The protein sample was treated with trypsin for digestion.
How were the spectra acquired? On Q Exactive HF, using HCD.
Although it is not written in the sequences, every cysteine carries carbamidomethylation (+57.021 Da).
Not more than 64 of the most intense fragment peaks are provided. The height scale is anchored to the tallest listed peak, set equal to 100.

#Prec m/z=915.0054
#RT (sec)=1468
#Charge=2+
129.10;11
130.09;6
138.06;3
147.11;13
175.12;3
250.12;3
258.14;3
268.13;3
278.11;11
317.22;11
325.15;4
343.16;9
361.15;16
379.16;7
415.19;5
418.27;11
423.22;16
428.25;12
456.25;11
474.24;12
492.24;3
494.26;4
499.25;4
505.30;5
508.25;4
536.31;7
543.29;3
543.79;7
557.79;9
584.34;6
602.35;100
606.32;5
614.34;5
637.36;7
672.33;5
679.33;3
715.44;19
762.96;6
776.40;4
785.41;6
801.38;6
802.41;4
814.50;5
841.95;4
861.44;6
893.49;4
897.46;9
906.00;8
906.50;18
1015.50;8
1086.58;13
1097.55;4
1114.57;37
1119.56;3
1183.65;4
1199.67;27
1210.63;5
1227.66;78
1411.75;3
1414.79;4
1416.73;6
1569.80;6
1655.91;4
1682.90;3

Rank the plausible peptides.
REEKEETLVIPSTGIK 99%

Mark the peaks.
129.10 y1-H2O, 130.09 y1-NH3, 147.11 y1, 258.14 int(EK), 317.22 y3, 343.16 int(PSTG), 415.19 b3, 418.27 y4, 456.25 int(PSTGI), 499.25 b8-H2O²⁺, 505.30 y5, 508.25 b8²⁺, 543.29 b4, 557.79 b9²⁺, 584.34 y6-H2O, 602.35 y6, 614.34 b10²⁺, 672.33 b5, 715.44 y7, 776.40 b14-H2O²⁺, 785.41 b14²⁺, 801.38 b6, 814.50 y8, 841.95 b15²⁺, 906.00 precursor-H2O²⁺, 906.50 precursor-NH3²⁺, 1015.50 b8, 1086.58 a9, 1097.55 b9-NH3, 1114.57 b9, 1199.67 a10, 1210.63 b10-NH3, 1227.66 b10, 1411.75 b12, 1569.80 b14, 1682.90 b15

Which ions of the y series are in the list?
y1, y3, y4, y5, y6, y7 and y8.

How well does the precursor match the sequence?
Against the calculated m/z of 915.0044, the error is +1.1 ppm.